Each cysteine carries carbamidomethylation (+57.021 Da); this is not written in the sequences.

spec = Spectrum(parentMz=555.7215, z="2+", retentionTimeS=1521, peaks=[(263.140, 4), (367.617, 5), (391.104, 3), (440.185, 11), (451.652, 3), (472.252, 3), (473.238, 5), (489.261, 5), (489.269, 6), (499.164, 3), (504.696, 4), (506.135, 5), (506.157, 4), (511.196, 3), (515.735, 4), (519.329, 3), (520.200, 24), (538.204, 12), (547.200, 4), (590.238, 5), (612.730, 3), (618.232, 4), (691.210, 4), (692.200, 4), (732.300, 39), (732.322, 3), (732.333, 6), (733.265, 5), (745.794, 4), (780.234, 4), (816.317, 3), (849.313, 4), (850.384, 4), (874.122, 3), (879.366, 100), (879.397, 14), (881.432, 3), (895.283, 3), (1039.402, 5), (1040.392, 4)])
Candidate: ACFY[+79.9663]NLDK [confident, 99%]
Modified residues: phosphorylation on Y4; Theoretical neutral mass: 1109.4253 Da; Error: +2.8 ppm; Intensity explained: 60%; Bonds covered: 5 of 7; Protein's organism: Homo sapiens; Observed mass: 1109.428 Da
Ion assignments:
* 391.104 = int FY[+79.9663]
* 440.185 = y6^2
* 489.269 = y4
* 511.196 = y7-18^2
* 520.200 = y7^2
* 547.200 = parent-17^2
* 618.232 = int FY[+79.9663]NL
* 732.300 = y5
* 849.313 = b6
* 879.366 = y6
* 1039.402 = y7

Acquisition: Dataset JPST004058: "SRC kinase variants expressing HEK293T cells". Species of origin: Homo sapiens. Conditions of this sample: strain: HEK293T; material: cell lysate; extract: TiO2 phosphopeptide enrichment. The proteins had been digested by trypsin.